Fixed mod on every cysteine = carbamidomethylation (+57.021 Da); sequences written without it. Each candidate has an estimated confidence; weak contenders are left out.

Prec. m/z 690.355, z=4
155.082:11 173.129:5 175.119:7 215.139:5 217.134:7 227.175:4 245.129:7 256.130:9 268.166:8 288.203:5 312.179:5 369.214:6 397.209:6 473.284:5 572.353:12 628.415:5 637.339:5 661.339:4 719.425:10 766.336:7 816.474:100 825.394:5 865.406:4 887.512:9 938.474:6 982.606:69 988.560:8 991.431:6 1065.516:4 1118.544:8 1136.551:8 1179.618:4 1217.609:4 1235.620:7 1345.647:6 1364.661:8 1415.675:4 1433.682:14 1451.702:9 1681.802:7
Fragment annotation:
175.119	y1+
215.139	a2+
217.134	int. PF-CO
245.129	int. PF
256.130	int. PSA
473.284	y4+
572.353	y5+
661.339	b6-H2O+
719.425	y6+
816.474	y7+
887.512	y8+
988.560	y9+
1065.516	b10+
1118.544	b11-H2O+
1136.551	b11+
1217.609	b12-H2O+
1235.620	b12+
1364.661	b13+
1433.682	b14-H2O+
1451.702	b14+
1681.802	b16-H2O+
Leading candidate: EIGHKNPSAMAVESFTATAPFVQIGR, highly likely
Chemical formula: C122H192N34O37S
Intensity explained: 60%
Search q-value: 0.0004
Protein: Transmembrane protein 43 (Tmem43, G3GS14)
Location: 164-189
Measured neutral mass: 2757.391 Da
Order taken from the database: E1-M10, F15-A17, Q23-G25

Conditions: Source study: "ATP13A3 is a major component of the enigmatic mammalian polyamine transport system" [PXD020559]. The biological material was derived from Cricetulus griseus. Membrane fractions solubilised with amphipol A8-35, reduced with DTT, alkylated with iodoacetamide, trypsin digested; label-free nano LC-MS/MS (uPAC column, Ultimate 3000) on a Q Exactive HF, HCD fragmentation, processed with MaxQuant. Sample details: strain: CHO cells; material: cells; extract: membrane fraction. Cleavage enzyme: trypsin. Note that the instrument was Q Exactive HF. Charge deconvolution was applied to those fragments whose charge was readable.